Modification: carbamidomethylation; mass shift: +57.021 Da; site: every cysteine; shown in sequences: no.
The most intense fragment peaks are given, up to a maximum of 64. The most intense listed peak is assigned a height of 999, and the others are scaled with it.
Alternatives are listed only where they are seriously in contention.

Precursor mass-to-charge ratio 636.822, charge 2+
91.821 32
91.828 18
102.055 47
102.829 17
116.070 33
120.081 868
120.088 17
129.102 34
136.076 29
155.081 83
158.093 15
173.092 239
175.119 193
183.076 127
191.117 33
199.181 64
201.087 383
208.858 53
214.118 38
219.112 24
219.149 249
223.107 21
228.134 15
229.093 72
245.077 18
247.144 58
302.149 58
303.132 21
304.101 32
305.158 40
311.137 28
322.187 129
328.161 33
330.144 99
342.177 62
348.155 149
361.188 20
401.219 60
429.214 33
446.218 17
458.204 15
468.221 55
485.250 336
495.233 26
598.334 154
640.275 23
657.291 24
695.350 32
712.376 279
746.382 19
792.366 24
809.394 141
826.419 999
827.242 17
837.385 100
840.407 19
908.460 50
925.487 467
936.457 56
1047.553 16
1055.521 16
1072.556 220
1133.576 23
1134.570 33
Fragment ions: 102.055 (a1); 120.081 (F immonium); 136.076 (Y immonium); 158.093 (y1-NH3); 173.092 (a2); 175.119 (y1); 183.076 (b2-H2O); 191.117 (int(AF-CO)); 201.087 (b2); 214.118 (int(VN)); 219.112 (int(AF)); 219.149 (int(FV-CO)); 228.134 (int(NI)); 229.093 (int(NN)); 247.144 (int(FV)); 305.158 (y2-NH3); 311.137 (int(YF)); 322.187 (y2); 328.161 (int(VNN)); 330.144 (b3-H2O); 342.177 (int(NNI)); 348.155 (b3); 361.188 (int(FVN)); 429.214 (b4-H2O); 468.221 (y3-NH3); 485.250 (y3); 598.334 (y4); 695.350 (y5-NH3); 712.376 (y5); 809.394 (y6-NH3); 826.419 (y6); 908.460 (y7-NH3); 925.487 (y7); 1055.521 (y8-NH3); 1072.556 (y8)
Likeliest peptide: EAFVNNIYFR - 99%
Modifications: none
Cleavages seen: 8 of 9
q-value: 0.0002
Observed mass: 1271.629 Da

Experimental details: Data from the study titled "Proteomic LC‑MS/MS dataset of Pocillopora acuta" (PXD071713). The sample material stems from Pocillopora acuta. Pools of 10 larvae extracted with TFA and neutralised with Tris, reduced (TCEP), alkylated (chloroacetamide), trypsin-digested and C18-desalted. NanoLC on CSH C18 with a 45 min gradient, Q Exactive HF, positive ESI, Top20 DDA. Recorded for this sample: material: whole larvae (pool of 10); time: planula larva. Digestion protease: trypsin. MS/MS on Q Exactive HF, fragmentation by HCD.